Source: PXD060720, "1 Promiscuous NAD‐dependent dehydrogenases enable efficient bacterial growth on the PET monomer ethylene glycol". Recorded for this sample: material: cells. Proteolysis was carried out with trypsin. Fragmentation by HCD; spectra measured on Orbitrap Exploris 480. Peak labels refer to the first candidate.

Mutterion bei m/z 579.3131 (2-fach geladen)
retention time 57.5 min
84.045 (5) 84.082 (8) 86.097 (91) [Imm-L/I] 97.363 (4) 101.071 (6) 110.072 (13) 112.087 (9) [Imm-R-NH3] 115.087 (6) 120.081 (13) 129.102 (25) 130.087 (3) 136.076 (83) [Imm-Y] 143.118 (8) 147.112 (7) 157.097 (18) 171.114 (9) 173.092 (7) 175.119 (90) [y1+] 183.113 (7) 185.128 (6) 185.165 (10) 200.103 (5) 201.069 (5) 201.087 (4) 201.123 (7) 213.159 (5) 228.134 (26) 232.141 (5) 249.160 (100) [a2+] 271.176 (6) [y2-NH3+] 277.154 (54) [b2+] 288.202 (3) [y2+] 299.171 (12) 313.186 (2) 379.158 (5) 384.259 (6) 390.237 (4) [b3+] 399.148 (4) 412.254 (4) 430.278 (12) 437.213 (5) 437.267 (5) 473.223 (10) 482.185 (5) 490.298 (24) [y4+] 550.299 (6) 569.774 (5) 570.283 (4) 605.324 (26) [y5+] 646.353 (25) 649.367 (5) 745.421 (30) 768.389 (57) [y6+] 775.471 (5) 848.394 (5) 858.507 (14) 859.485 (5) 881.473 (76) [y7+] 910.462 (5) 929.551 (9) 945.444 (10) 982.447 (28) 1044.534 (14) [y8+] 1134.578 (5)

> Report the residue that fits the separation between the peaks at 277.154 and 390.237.
Spacing 113.083 -> leucine or isoleucine (L/I), residue mass 113.084.

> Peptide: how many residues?
9 residues.

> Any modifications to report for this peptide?
No modification to report.

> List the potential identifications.
LYLYDTTLR
How sure: 0.99
Likely interfering peptide: GVAALVTDGVVR (2+), giving b2+ 157.097, b3+ 228.134, b4+ 299.171, b5+ 412.254, y4+ 430.278, y6+ 646.353, y7+ 745.421, y8+ 858.507